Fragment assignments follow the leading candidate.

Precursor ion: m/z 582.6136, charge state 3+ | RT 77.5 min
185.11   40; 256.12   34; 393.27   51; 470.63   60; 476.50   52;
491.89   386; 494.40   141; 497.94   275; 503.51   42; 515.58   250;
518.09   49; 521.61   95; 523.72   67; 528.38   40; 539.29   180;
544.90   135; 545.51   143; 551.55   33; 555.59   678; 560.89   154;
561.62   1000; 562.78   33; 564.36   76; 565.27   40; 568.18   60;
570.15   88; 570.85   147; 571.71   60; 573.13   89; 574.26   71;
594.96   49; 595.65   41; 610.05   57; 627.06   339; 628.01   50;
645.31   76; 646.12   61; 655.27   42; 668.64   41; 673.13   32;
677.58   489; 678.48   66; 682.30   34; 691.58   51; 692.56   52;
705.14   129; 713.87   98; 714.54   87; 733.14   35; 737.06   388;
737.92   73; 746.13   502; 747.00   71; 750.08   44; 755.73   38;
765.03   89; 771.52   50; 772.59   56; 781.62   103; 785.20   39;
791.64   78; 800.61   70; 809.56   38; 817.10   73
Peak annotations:
y(12)^2: 746.13
y(11)^2: 677.58
y(12)-18^2: 737.06
y(10)^2: 627.06
y(12)^3: 497.94
b(5) or b(9)-18^2: 494.40
y(13)^2: 781.62
y(13)^3: 521.61
b(13)^2: 765.03
b(4): 393.27
y(4): 528.38
b(2): 185.11
b(3): 256.12
Leading candidate: (ac)-AAAHTPREENVYM(ox)AK
How sure: 0.99
Modifications: acetylation on the N-terminus and oxidation on M13 | Elemental formula: C74H116N22O25S | Precursor error: -0.7 ppm | Bond coverage: 6 of 14 | Precursor neutral mass: 1744.819 Da

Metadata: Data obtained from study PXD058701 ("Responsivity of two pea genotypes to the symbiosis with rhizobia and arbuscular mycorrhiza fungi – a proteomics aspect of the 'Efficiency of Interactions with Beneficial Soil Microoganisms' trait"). Organism of origin: Lathyrus oleraceus. The study compares root proteome responses of a highly symbiotically responsive pea genotype (k-8274) and a low-responsive genotype (k-3358) grown in non-sterile soil. Plants were left uninoculated, given mineral nitrogen, inoculated with rhizobia, or co-inoculated with rhizobia and arbuscular mycorrhizal fungi, and roots were harvested after four weeks. This deposit holds only a subset of runs (control and rhizobia plus AMF). The sample was digested using trypsin. The mass spectrometer used was LTQ Orbitrap, with CID as the fragmentation method. Fragment m/z values are accurate only to about 0.5.